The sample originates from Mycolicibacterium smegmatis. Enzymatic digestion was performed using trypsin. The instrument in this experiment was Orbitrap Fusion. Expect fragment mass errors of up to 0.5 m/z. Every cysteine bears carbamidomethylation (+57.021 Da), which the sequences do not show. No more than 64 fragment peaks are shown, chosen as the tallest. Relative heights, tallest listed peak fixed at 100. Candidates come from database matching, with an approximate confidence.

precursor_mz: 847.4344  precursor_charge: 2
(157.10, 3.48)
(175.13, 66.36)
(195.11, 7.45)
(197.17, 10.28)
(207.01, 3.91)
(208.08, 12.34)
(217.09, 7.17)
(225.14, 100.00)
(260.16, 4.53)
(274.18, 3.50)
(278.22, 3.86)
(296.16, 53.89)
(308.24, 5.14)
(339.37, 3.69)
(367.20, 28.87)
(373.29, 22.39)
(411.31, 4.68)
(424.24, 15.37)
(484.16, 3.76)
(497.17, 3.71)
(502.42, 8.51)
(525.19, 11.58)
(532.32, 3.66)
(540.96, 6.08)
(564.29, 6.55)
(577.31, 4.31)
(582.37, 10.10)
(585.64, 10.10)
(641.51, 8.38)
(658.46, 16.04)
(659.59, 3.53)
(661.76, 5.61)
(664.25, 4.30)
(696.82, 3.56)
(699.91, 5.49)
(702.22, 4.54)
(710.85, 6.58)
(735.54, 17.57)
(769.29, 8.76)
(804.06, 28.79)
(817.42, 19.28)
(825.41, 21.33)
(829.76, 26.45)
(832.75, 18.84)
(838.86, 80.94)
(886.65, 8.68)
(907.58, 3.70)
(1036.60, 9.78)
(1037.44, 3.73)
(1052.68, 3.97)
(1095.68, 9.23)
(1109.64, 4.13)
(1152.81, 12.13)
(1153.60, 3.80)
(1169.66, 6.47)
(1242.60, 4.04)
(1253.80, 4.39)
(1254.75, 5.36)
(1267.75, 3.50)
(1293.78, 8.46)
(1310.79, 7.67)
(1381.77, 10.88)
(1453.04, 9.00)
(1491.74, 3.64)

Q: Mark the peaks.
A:
| m/z | ion |
|---|---|
| 175.13 | y1 |
| 274.18 | y2 |
| 373.29 | y3 |
| 502.42 | y4 |
| 658.46 | y5 |
| 886.65 | y7 |
| 1169.66 | y10 |
| 585.64 | y10²⁺ |
| 699.91 | y13²⁺ |
| 735.54 | y14²⁺ |
| 804.06 | y15²⁺ |
| 225.14 | b2 |
| 296.16 | b3 |
| 367.20 | b4 |
| 424.24 | b5 |
| 525.19 | b6 |
| 582.37 | b7 |
| 907.58 | b10 |
| 1036.60 | b11 |
| 710.85 | b14²⁺ |
| 157.10 | y1-H2O |
| 1095.68 | y9-NH3 |
| 1253.80 | y11-NH3 |
| 1310.79 | y12-NH3 |
| 1381.77 | y13-NH3 |
| 207.01 | b2-H2O |
| 208.08 | b2-NH3 |
| 278.22 | b3-H2O |
| 564.29 | b7-H2O |
| 197.17 | a2 |
| 1491.74 | a15 |
| 838.86 | precursor-H2O²⁺ |
| 659.59 | y5 M+1 |
| 1037.44 | b11 M+1 |

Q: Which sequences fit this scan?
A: SHAAGTGPEVEREVVR (0.99)

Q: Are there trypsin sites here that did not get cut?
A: missed=1; after R12.

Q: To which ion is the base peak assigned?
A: m/z 225.14 is b2: the first 2 residues (SH), charge 1+.

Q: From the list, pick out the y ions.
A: y1, y2, y3, y4, y5, y7, y10, y13, y14 and y15.

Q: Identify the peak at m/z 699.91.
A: At m/z 699.91 the ion is y13²⁺, which denotes the last 13 residues (AGTGPEVEREVVR), charge 2+.